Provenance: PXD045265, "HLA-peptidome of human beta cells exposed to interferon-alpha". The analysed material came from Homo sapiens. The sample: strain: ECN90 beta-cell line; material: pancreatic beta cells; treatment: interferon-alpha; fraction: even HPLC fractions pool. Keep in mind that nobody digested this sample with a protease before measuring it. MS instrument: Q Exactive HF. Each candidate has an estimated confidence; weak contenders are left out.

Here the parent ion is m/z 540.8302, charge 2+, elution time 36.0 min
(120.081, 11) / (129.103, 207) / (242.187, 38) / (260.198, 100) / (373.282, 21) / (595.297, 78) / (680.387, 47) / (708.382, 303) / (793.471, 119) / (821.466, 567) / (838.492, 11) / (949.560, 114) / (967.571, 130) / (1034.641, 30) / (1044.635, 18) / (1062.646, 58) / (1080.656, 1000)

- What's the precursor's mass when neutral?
  (m/z − 1.00728) × 2 = 1079.646 Da.

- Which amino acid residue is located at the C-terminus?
  Leucine or isoleucine [L/I].

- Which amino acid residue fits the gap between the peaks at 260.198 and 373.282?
  Observed difference: 113.084. Matching residue: leucine or isoleucine (L/I). Residue mass: 113.084.

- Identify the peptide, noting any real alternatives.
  {"REHTALLKI": "near certain"}

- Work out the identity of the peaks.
  260.198 is y2, 373.282 is y3, 595.297 is b5, 708.382 is b6, 821.466 is b7, 949.560 is b8, 242.187 is y2-H2O, 680.387 is a6, 793.471 is a7, 1080.656 is precursor

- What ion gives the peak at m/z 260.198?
  The ion y2 accounts for m/z 260.198: the last 2 residues (KI), charge 1+.

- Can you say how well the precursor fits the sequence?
  Calculated m/z 540.8298 implies an error of +0.7 ppm.

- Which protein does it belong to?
  Large ribosomal subunit protein eL33 (RPL35A, P18077), residues 22 to 30.